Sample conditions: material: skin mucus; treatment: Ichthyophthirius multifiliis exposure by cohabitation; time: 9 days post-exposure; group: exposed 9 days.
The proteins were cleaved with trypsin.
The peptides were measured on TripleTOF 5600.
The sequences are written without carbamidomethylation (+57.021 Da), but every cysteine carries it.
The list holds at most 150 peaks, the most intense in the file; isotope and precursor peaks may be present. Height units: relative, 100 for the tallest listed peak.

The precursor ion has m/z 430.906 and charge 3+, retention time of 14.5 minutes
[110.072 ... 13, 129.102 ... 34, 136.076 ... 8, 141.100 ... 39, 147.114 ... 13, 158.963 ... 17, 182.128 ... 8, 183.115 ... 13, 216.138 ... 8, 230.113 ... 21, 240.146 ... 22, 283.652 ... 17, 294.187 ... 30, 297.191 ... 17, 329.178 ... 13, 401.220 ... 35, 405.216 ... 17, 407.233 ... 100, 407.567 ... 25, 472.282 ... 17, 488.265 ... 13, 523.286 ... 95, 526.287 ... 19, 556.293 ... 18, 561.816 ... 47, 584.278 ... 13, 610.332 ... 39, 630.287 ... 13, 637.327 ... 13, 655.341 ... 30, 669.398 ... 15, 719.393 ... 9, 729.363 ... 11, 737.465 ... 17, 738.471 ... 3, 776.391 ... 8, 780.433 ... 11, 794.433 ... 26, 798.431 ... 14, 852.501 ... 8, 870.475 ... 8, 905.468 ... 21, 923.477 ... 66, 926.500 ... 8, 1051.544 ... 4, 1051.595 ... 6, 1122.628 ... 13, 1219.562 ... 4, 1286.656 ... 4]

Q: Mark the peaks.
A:
y1-H2O 129.10
a2 141.10
y1 147.11
internal-TQ 230.11
internal-PAK 297.19
y3-NH3 405.22
y4 523.29
y9^2 526.29
y10^2 561.82
y11^2 610.33
b7-H2O 637.33
b7 655.34
y7 794.43
y8-H2O 905.47
y8 923.48
y9 1051.60
y10 1122.63

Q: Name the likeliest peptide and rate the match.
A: APAKEGTITQFK
How sure: 0.99

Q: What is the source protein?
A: Hemopexin (A0A8C1QX75), residues 381 to 392; number of other genes with the same peptide: 6.

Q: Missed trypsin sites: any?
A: 1 (after K4).

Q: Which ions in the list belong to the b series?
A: b7.

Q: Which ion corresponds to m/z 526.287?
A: The annotation at m/z 526.287 is y9^2, which stands for the last 9 residues (KEGTITQFK), charge 2+.